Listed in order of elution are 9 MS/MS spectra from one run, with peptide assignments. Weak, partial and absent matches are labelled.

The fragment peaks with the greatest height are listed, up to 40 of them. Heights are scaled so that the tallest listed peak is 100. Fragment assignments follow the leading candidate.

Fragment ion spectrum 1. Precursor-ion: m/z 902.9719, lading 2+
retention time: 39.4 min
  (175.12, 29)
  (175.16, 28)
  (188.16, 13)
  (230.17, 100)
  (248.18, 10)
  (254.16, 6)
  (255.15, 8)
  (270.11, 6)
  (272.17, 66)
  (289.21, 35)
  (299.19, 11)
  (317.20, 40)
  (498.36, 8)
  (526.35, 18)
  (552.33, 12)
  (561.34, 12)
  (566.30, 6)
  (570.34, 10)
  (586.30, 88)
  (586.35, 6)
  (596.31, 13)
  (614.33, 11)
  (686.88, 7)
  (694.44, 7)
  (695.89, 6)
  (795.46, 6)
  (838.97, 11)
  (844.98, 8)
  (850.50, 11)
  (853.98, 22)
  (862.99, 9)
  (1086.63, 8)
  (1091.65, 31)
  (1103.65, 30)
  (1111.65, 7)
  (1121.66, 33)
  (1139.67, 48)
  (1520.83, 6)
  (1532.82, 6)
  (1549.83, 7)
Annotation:
- cleaved tag, 230.17
- b4, 586.30
- y2, 272.17
- b1, 317.20
- a1, 289.21
- y9-H3PO4, 1121.66
- y1, 175.12
- prec-H3PO4++, 853.98
- internal-PAK(tmt), 526.35
- y6-H3PO4, 596.31
- y9-H3PO4++, 561.34
- y2-NH3, 255.15
- b7, 1111.65
- internal-PAK(tmt)PA, 694.44
- internal-PGD, 270.11
- y12-H3PO4++, 695.89
- internal-PGDPAK(tmt), 795.46
- y2-H2O, 254.16
Rank 1: (tmt)-SPGDPAK(tmt)PASS(ph)PR 85% / something else 15%
Elemental formula: C69[13C]8H128N19[15N]2O26P
Mass error: +0.4 ppm

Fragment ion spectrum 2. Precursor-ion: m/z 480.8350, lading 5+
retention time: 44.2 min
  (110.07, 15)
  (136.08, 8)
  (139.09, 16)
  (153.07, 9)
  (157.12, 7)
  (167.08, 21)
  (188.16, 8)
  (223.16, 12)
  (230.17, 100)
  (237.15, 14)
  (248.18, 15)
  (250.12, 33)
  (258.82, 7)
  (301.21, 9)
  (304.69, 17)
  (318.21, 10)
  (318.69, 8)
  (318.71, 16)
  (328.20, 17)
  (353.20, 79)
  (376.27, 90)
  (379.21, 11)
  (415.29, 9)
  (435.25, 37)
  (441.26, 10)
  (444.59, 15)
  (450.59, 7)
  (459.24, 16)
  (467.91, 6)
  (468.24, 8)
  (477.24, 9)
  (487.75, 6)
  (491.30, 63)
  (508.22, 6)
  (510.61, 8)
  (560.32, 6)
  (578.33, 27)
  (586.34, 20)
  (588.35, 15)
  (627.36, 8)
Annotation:
- cleaved tag, 230.17
- y1, 376.27
- b4-H3PO4++, 353.20
- y2, 491.30
- y3, 578.33
- b6-H3PO4++, 459.24
- b2++, 237.15
- internal-GK(tmt), 415.29
- b8+++, 477.24
- internal-PDGK(tmt), 627.36
- b3++, 318.69
- immonium Y, 136.08
- b6++, 508.22
- b7-H3PO4++, 487.75
- y3-H2O, 560.32
Rank 1: (tmt)-RSYS(ph)PDGK(tmt)ES(ph)PSDK(tmt) 95%
Elemental formula: C88[13C]12H163N22[15N]3O38P2
Mass error: +0.3 ppm

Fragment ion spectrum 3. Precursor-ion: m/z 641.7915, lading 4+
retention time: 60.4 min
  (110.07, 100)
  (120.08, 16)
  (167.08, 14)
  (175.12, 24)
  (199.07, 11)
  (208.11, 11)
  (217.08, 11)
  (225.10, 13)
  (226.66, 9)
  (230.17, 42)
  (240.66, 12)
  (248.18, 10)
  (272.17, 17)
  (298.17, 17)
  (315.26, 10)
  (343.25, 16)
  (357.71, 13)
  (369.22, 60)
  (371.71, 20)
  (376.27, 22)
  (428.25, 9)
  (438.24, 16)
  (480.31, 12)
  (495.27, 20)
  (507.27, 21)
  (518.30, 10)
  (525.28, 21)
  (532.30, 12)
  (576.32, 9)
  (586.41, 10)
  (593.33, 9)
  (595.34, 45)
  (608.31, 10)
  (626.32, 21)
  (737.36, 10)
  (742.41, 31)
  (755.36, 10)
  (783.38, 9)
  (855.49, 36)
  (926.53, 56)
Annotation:
- immonium H, 110.07
- y3, 369.22
- b6, 926.53
- b3, 595.34
- cleaved tag, 230.17
- b5, 855.49
- b4, 742.41
- y1, 175.12
- y6-H3PO4, 626.32
- y5-H3PO4, 525.28
- b4++, 371.71
- y2, 272.17
- b3++, 298.17
- immonium F, 120.08
- b1, 343.25
- y4-H3PO4, 438.24
- internal-HS, 225.10
- b7++, 532.30
- b2, 480.31
- b2++, 240.66
- internal-SE, 217.08
- internal-SE-H2O, 199.07
- y7-H3PO4, 755.36
- a1, 315.26
- b5++, 428.25
Rank 1: (tmt)-LHDFLAHSSEESEETSS(ph)PPR 95%
Elemental formula: C103[13C]4H164N28[15N]O42P
Mass error: -2.4 ppm

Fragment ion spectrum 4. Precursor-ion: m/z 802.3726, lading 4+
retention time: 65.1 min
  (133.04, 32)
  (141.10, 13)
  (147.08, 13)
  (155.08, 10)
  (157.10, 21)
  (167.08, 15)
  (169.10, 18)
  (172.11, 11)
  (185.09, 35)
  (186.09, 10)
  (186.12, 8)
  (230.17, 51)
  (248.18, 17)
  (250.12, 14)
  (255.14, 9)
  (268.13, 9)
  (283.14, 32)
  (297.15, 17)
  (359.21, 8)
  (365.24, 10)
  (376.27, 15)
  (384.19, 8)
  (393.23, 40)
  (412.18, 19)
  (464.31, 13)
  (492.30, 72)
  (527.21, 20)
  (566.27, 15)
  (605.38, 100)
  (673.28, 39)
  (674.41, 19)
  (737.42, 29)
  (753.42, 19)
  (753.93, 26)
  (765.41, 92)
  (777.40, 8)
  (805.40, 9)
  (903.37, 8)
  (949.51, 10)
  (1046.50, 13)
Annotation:
- b3, 605.38
- b4, 765.41
- b2, 492.30
- cleaved tag, 230.17
- b1, 393.23
- y7, 673.28
- internal-PS, 185.09
- internal-PGQ, 283.14
- immonium C(cam), 133.04
- a4, 737.42
- internal-PS-CO, 157.10
- internal-PGQED, 527.21
- internal-QPAD, 412.18
- internal-PA, 169.10
- internal-PAQ, 297.15
- internal-PS-H2O, 167.08
- a2, 464.31
- internal-PA-CO, 141.10
- y2, 147.08
- internal-GQ, 186.09
- a1, 365.24
- internal-PG, 155.08
- internal-SPAQ, 384.19
Rank 1: (tmt)-YVLC(cam)PSTT(ph)PSPAQPADRGSPAAPGQEDGA 40% / (tmt)-YVLC(cam)PST(ph)TPSPAQPADRGSPAAPGQEDGA 15% / (tmt)-YVLC(cam)PSTTPSPAQPADRGS(ph)PAAPGQEDGA 15% / (tmt)-YVLC(cam)PSTTPS(ph)PAQPADRGSPAAPGQEDGA 15% / something else 15%
The fragments leave the site open.

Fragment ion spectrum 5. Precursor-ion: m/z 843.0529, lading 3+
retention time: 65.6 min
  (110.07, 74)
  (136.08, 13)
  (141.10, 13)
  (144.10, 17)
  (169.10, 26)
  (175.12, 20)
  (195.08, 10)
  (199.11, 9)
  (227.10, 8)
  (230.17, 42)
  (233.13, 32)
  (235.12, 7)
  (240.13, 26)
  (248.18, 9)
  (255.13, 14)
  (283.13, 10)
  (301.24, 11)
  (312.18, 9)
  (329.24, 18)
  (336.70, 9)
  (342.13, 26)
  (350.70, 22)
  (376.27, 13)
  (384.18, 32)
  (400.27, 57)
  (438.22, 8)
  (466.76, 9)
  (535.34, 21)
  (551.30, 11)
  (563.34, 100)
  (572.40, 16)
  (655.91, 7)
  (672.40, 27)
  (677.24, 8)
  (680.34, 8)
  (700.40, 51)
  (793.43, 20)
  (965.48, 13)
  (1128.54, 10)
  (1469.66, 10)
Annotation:
- b3, 563.34
- immonium H, 110.07
- b2, 400.27
- b4, 700.40
- cleaved tag, 230.17
- a4, 672.40
- internal-PED, 342.13
- b4++, 350.70
- a3, 535.34
- y1, 175.12
- y7-H3PO4, 793.43
- b1, 329.24
- immonium Y, 136.08
- y9-H3PO4, 965.48
- a1, 301.24
- y5-H3PO4, 551.30
- y10-H3PO4, 1128.54
- y13-H3PO4, 1469.66
- internal-PE-CO, 199.11
- y2, 312.18
- internal-PEDYGD, 677.24
- y4-H3PO4, 438.22
- y6-H3PO4, 680.34
- internal-PE, 227.10
- internal-HP, 235.12
Rank 1: (tmt)-VAYHPYPEDYGDIEIGS(ph)HR 99%
Elemental formula: C108[13C]4H161N27[15N]O37P
Mass error: -2.0 ppm

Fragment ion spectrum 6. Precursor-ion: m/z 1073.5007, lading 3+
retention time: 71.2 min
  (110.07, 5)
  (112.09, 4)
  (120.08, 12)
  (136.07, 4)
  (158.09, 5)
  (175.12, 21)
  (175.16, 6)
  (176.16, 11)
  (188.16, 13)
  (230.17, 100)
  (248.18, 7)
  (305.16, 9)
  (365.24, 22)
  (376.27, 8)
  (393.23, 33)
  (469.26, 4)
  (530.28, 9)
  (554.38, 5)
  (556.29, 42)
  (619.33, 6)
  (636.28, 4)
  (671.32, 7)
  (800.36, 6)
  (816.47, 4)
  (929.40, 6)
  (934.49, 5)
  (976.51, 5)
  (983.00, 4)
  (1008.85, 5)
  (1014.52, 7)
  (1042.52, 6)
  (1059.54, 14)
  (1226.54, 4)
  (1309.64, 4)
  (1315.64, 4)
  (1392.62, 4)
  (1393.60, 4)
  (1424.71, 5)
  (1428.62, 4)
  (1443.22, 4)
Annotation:
- cleaved tag, 230.17
- y4, 556.29
- b1, 393.23
- a1, 365.24
- y1, 175.12
- b7-H3PO4, 1059.54
- immonium F, 120.08
- y2-NH3, 305.16
- b7-H3PO4++, 530.28
- y5, 671.32
- y6, 800.36
- y7, 929.40
- b3, 619.33
- y1-NH3, 158.09
- b6, 976.51
- internal-PVK(tmt), 554.38
- immonium Y, 136.07
- y3, 469.26
- immonium R-NH3, 112.09
- y10-H3PO4, 1226.54
Rank 1: (tmt)-YPESNRT(ph)PVK(tmt)PSS(ph)VEEEDSFFR 70% / (tmt)-YPESNRT(ph)PVK(tmt)PS(ph)SVEEEDSFFR 25%
The fragments leave the site open.

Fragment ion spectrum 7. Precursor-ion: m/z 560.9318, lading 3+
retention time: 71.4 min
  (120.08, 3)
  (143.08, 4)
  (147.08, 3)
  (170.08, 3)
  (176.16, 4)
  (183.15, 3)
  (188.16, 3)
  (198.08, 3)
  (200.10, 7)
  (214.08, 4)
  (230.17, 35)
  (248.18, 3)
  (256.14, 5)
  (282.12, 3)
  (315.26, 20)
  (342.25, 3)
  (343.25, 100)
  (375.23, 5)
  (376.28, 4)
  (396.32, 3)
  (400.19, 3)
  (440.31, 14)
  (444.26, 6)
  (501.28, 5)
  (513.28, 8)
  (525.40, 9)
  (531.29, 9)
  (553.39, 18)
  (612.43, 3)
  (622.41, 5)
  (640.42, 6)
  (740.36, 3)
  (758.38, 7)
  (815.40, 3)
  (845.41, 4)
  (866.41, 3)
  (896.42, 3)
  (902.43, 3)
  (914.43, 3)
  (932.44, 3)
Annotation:
- b1, 343.25
- cleaved tag, 230.17
- a1, 315.26
- b3, 553.39
- b2, 440.31
- y5-H3PO4, 531.29
- a3, 525.40
- b4, 640.42
- y4-H3PO4, 444.26
- b4-H2O, 622.41
- y3, 375.23
- a4, 612.43
Rank 1: (tmt)-LPISSGS(ph)TSS(ph)SRI 30% / (tmt)-LPISSGST(ph)SS(ph)SRI 20% / (tmt)-LPISS(ph)GSTSS(ph)SRI 20% / (tmt)-LPISSGS(ph)TS(ph)SSRI 5% / something else 25%
The fragments leave the site open.

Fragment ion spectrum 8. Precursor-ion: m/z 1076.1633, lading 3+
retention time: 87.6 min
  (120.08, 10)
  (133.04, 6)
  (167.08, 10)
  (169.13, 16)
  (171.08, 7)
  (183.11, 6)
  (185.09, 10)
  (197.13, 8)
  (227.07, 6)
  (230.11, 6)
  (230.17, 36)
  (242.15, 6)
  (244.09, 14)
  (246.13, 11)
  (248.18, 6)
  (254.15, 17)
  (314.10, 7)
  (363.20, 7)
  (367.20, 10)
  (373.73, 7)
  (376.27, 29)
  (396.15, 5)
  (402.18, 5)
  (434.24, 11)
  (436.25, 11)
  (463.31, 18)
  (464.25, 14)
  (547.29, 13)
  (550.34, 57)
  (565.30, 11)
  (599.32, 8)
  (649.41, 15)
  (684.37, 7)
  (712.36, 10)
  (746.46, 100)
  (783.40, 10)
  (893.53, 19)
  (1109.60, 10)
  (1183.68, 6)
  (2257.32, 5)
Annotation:
- y5, 746.46
- y3, 550.34
- cleaved tag, 230.17
- y1, 376.27
- y6, 893.53
- y2, 463.31
- internal-PV-CO, 169.13
- y4, 649.41
- b5-H3PO4, 464.25
- internal-QD, 244.09
- b6-H3PO4, 565.30
- y8, 1109.60
- b2, 185.09
- b4-H3PO4, 367.20
- b8-H3PO4, 783.40
- immonium F, 120.08
- b2-H2O, 167.08
- b7-H3PO4, 712.36
- internal-PV, 197.13
- y5++, 373.73
- immonium C(cam), 133.04
- internal-LQ, 242.15
- internal-TQ, 230.11
- internal-C(cam)LQ, 402.18
Rank 1: (ac)-AALS(ph)PTFATSTQDSTC(cam)LQDSEFPVSSK(tmt) 95%
Elemental formula: C132[13C]4H214N32[15N]O53PS
Mass error: +1.6 ppm

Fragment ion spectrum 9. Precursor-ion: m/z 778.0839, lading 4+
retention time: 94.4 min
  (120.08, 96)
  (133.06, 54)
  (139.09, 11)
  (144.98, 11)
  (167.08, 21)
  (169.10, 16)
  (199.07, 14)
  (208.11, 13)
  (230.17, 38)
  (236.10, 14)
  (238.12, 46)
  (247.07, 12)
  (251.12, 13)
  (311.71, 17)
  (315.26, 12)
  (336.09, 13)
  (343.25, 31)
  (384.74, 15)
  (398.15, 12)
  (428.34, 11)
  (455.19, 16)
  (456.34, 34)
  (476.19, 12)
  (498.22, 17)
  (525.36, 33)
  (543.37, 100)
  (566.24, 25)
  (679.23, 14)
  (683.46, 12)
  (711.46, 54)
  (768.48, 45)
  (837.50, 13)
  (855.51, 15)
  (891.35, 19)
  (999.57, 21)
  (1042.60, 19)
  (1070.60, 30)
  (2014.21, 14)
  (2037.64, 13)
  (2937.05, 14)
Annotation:
- b3, 543.37
- immonium F, 120.08
- y1, 133.06
- b5, 711.46
- b6, 768.48
- cleaved tag, 230.17
- b2, 456.34
- b3-H2O, 525.36
- b1, 343.25
- b10, 1070.60
- b9, 999.57
- a10, 1042.60
- internal-PPSSE, 498.22
- internal-PA, 169.10
- b7, 855.51
- b7-H2O, 837.50
- internal-PAS(ph), 336.09
- a5, 683.46
- internal-MD, 247.07
- a1, 315.26
- a2, 428.34
Rank 1: (tmt)-LLSPAGSSGAPAS(ph)PAC(cam)SS(ph)PPSSEFMDVN 30% / (tmt)-LLSPAGSSGAPAS(ph)PAC(cam)SSPPSS(ph)EFMDVN 15% / (tmt)-LLSPAGSSGAPAS(ph)PAC(cam)SSPPS(ph)SEFMDVN 15% / (tmt)-LLSPAGSSGAPASPAC(cam)SS(ph)PPSS(ph)EFMDVN 10% / something else 30%
The fragments leave the site open.

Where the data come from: Taxon: Homo sapiens. The sample: strain: KKU-213; material: biliary tract cancer cells; extract: IMAC phosphopeptide enrichment. The digest was prepared with trypsin. Note that the instrument was Q Exactive.